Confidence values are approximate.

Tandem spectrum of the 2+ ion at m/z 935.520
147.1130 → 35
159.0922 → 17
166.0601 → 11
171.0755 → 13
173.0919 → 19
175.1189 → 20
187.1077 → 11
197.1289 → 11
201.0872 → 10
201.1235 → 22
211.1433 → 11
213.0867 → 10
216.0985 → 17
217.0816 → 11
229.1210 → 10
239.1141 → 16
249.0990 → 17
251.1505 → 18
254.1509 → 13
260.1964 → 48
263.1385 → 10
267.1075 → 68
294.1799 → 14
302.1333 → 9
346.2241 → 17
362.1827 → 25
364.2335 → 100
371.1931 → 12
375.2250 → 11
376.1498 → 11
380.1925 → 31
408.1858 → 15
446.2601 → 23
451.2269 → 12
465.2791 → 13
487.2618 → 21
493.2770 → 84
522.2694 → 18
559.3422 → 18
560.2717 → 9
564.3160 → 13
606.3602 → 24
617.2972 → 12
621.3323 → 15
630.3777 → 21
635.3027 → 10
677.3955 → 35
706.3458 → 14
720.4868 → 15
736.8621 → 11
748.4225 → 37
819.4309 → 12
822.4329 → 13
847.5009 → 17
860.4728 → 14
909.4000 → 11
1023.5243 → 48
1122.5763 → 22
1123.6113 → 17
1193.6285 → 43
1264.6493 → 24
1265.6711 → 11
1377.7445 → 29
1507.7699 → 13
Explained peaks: 364.23 b3; 493.28 b4; 267.11 internal HE; 1023.52 y9; 260.20 y2; 1193.63 y11; 748.42 b7; 677.40 b6; 147.11 y1; 380.19 internal IHE; 1377.74 y13; 362.18 internal IHE-H2O; 606.36 b5; 446.26 y4; 630.38 y6; 173.09 internal EA-CO; 251.15 internal IH; 559.34 y5; 249.10 internal HE-H2O; 346.22 b3-H2O; 847.50 b8; 239.11 internal HE-CO; 860.47 y8; 465.28 a4; 822.43 y15^2+; 371.19 internal AIAD; 451.23 internal HELA; 375.23 y3; 201.09 internal EA; 263.14 internal VY; 302.13 internal TEA
Leading candidate: LIHELAAVYTEAIADIK [0.99]
Elemental formula: C86H140N20O26; Theoretical neutral mass: 1869.0248 Da; Matched intensity: 65%; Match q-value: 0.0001; Precursor neutral mass: 1869.025 Da

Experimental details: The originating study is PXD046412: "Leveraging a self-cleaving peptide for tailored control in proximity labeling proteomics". The sample is from Homo sapiens. Experimental condition: material: cells; extract: streptavidin pull-down of biotinylated proteins. Proteins were digested with trypsin. Acquisition was done on Q Exactive HF. Peaks come from MaxQuant's processed lists, in which most multiply charged fragments are given as 1+.